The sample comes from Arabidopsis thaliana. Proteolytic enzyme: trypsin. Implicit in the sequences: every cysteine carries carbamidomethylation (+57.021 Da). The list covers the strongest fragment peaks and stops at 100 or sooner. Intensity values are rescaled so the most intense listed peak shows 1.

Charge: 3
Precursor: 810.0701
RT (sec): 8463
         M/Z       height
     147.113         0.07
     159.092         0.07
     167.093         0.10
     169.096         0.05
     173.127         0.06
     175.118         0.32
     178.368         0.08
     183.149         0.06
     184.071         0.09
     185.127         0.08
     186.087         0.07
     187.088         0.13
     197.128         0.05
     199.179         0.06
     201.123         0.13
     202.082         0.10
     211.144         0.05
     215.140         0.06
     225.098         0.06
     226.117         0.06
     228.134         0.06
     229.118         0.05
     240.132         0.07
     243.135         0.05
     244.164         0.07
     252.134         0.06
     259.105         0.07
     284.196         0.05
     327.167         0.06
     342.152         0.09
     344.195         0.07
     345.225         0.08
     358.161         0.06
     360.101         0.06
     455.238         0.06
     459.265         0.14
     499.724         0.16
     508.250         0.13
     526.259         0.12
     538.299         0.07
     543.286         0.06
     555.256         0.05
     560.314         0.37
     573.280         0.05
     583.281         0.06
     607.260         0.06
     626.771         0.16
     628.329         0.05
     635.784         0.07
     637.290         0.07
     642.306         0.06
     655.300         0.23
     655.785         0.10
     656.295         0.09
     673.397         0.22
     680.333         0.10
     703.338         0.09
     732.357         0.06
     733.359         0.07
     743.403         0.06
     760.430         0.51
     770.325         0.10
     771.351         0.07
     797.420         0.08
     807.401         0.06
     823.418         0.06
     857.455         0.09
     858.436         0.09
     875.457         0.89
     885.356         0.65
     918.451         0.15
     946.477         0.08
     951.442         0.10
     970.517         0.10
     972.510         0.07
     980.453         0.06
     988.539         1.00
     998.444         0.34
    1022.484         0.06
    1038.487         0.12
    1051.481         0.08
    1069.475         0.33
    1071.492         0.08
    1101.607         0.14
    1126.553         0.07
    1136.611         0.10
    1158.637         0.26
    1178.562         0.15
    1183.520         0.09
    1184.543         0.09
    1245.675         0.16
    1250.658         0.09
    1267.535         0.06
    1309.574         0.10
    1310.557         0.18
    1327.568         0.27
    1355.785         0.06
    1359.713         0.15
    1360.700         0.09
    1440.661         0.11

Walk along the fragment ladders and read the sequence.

Neutral precursor mass: 2427.188 Da, from m/z 810.0701 at charge 3+.

From the C-terminus, the y series, with water plus one proton (19.018) as its origin:
y1 175.118: +156.100 = R
y3 345.225: +170.107 = a gap that fits A + V, or G + L/I (order open)
y4 459.265: +114.040 = N
y5 560.314: +101.049 = T
y6 673.397: +113.083 = L/I
y7 760.430: +87.033 = S
y8 875.457: +115.027 = D
y9 988.539: +113.082 = L/I
y10 1101.607: +113.068 = L/I
y11 1158.637: +57.030 = G
y12 1245.675: +87.038 = S
y13 1359.713: +114.038 = N
The gap from the last y ion to the whole peptide (MH+) is 1068.48, which corresponds to an unassigned stretch

With a proton (1.007) as the starting point, the b ladder from the N-terminus reads:
b2 225.098: +224.091 = a gap that fits H + S (order open)
b? 526.259: +301.161 = an unassigned stretch
b? 655.300: +129.041 = E
b? 770.325: +115.025 = D
b? 885.356: +115.031 = D
b? 998.444: +113.088 = L/I
b? 1069.475: +71.031 = A
b? 1183.520: +114.045 = N
b? 1327.568: +144.048 = a gap that fits G + S (order open)
b? 1440.661: +113.093 = L/I

Combined: <224.091><301.161>EDDLANSGLLDSLTN<170.107>R. These steps give only the mass of each gap. Any L could be I.

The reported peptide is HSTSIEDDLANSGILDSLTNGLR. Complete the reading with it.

- HS: calculated 224.091, observed 224.091
- TSI: calculated 301.164, observed 301.161
- GL: calculated 170.106, observed 170.107
Calculated mass 2427.188 Da; observed 2427.188 Da.

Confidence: 99%
Peak assignments: 173.127 internal SI-CO, 175.118 y1, 184.071 internal NS-H2O, 185.127 internal LA, 186.087 internal AN, 197.128 internal LT-H2O, 201.123 internal SI, 202.082 internal NS, 215.140 internal LT, 225.098 b2, 229.118 internal DL, 243.135 internal IE, 259.105 internal NSG, 284.196 internal GIL, 345.225 y3, 358.161 internal IED, 360.101 internal EDD, 459.265 y4, 499.724 b9++, 508.250 b5-H2O, 526.259 b5, 543.286 y5-NH3, 560.314 y5, 626.771 b12-H2O++, 635.784 b12++, 637.290 b6-H2O, 655.300 b6, 655.785 b13-NH3++, 673.397 y6, 743.403 y7-NH3, 760.430 y7, 770.325 b7, 857.455 y8-H2O, 858.436 y8-NH3, 875.457 y8, 885.356 b8, 970.517 y9-H2O, 988.539 y9, 998.444 b9, 1051.481 b10-H2O, 1069.475 b10, 1101.607 y10, 1158.637 y11, 1183.520 b11, 1245.675 y12, 1309.574 b13-H2O, 1310.557 b13-NH3, 1327.568 b13, 1359.713 y13, 1440.661 b14